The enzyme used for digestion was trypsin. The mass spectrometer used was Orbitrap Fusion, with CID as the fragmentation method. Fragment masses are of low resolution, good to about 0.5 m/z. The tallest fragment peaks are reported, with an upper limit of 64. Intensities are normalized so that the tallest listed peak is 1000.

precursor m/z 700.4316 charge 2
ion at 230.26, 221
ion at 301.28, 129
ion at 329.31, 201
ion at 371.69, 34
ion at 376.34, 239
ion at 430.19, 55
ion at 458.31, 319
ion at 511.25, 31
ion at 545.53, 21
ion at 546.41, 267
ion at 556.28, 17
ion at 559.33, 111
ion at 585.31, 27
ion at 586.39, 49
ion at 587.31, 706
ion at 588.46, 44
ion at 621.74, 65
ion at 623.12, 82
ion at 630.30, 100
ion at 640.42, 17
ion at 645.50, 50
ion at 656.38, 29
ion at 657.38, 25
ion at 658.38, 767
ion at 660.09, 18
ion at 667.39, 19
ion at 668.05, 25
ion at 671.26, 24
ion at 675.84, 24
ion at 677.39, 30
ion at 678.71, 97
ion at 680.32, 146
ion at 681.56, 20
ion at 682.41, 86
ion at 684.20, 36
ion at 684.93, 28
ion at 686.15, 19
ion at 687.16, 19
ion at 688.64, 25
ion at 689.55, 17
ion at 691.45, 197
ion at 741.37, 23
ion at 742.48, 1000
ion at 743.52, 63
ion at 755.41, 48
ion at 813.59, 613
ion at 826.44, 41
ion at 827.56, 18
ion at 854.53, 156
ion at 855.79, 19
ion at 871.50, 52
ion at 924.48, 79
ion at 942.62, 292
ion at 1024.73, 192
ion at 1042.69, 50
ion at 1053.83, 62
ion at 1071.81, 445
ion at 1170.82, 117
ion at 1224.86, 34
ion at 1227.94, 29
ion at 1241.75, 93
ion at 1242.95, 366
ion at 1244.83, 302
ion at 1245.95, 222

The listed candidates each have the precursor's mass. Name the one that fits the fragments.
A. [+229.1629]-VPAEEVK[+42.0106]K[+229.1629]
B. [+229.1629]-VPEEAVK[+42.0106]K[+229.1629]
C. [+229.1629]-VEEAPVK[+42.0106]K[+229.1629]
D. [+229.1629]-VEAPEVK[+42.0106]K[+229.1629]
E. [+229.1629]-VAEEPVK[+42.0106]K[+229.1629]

Answer: C
The matched b and y ions number 8 for A, 9 for B, 15 for C, 11 for D and 12 for E.

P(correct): 99%
Annotated peaks: 301.28 a1+; 329.31 b1+; 376.34 y1+; 430.19 a2+; 458.31 b2+; 546.41 y2+; 559.33 a3+; 587.31 b3+; 588.46 b3+ isotope; 640.42 b4-H2O+; 645.50 y3+; 658.38 b4+; 691.45 parent-H2O++; 742.48 y4+; 743.52 y4+ isotope; 755.41 b5+; 813.59 y5+; 826.44 a6+; 854.53 b6+; 942.62 y6+; 1024.73 b7+; 1071.81 y7+